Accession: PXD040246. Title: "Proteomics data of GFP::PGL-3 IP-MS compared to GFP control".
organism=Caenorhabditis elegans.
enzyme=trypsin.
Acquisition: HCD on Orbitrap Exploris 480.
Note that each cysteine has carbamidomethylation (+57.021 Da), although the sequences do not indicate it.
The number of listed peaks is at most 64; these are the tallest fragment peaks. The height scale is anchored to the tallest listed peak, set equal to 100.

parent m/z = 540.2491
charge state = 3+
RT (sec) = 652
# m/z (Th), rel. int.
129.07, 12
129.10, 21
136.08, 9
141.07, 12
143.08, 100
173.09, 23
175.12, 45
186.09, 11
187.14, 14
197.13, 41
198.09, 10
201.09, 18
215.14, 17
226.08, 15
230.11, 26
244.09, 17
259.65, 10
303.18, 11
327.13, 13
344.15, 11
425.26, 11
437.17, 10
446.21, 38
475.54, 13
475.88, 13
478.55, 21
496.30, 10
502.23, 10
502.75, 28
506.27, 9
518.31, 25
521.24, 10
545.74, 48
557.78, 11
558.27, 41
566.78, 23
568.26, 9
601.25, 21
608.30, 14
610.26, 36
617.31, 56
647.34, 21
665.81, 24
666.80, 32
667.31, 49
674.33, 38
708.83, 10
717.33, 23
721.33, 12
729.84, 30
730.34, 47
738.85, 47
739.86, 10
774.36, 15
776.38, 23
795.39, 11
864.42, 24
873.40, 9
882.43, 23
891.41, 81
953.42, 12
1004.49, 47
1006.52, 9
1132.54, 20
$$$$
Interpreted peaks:
| m/z | ion |
|---|---|
| 175.12 | y1 |
| 425.26 | y3 |
| 496.30 | y4 |
| 953.42 | y7 |
| 545.74 | y8++ |
| 610.26 | y9++ |
| 666.80 | y10++ |
| 717.33 | y11++ |
| 478.55 | y11+++ |
| 186.09 | b3 |
| 601.25 | y9-H2O++ |
| 708.83 | y11-NH3++ |
Best hit: GGATIEHCCHALHR (near certain, 99%)
Formula: C65H103N25O20S2
Error: +0.1 ppm
Intensity explained: 19%
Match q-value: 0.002
Protein: Uncharacterized GTP-binding protein C02F5.3 (C02F5.3, P34280)
Location: 313-326
Observed mass: 1617.725 Da